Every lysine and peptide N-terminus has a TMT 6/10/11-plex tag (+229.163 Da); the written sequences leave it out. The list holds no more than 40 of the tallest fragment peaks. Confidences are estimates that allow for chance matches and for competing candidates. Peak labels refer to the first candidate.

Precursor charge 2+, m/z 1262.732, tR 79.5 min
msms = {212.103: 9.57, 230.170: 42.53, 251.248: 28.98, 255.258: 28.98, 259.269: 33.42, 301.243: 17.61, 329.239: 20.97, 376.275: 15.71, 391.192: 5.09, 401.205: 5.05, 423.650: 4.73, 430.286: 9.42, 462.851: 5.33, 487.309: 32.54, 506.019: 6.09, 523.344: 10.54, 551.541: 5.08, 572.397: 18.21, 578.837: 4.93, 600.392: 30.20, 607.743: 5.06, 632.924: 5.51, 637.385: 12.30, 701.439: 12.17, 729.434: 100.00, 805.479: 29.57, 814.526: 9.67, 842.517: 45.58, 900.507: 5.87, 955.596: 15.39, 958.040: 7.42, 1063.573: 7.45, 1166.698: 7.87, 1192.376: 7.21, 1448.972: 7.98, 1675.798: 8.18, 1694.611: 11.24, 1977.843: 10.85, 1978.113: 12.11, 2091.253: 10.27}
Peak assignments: {"y1": 376.28, "y2": 523.34, "y3": 637.39, "y5": 805.48, "y8": 1063.57, "b1": 329.24, "b2": 430.29, "b3": 487.31, "b4": 600.39, "b5": 729.43, "b6": 842.52, "b7": 955.60, "b9": 1166.70, "a1": 301.24, "a4": 572.40, "a5": 701.44, "a6": 814.53, "PN internal": 212.10, "TGIE internal": 401.21, "tag ion": 230.17}
Assignment: VTGIEILPNPVVSGNPANFK
Estimated probability: 0.99
Lower-ranked matches: none
Modifications: only the fixed ones | Theoretical neutral mass: 2523.4467 Da | Share of listed intensity explained: 68% | Bond coverage: 13 of 19 | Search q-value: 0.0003 | Protein's organism: Pisum sativum | Precursor neutral mass: 2523.449 Da | Order not shown by the fragments: P8-N9, P10-V12, S13-N15, P16-A17

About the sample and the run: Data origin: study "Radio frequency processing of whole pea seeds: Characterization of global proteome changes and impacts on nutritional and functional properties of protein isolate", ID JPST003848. Sample organism: Lathyrus oleraceus subsp. oleraceus. Sample details: material: seed protein isolate. For digestion, trypsin was used. The peptides were measured on Q Exactive.